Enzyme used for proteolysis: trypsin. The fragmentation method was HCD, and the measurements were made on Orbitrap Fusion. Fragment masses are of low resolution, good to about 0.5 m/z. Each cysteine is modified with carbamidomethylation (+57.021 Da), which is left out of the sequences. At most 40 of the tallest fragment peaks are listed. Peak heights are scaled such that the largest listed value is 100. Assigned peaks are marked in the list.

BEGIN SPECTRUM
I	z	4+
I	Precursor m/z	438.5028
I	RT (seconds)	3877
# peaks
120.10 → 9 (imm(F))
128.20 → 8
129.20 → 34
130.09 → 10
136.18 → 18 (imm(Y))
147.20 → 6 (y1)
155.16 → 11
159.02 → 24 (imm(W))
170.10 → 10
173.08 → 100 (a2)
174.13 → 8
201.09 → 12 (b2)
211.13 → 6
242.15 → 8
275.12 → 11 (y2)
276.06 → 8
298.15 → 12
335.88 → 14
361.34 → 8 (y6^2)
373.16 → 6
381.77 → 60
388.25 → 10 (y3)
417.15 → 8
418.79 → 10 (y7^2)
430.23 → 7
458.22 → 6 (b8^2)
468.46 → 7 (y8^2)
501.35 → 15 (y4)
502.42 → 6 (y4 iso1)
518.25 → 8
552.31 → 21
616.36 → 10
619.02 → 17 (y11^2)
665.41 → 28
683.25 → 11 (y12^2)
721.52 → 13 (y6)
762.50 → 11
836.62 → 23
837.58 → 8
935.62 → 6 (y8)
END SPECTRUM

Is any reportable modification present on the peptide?
No, there is none to report.

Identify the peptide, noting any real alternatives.
SLWKGPFVDGYLLKK [99%]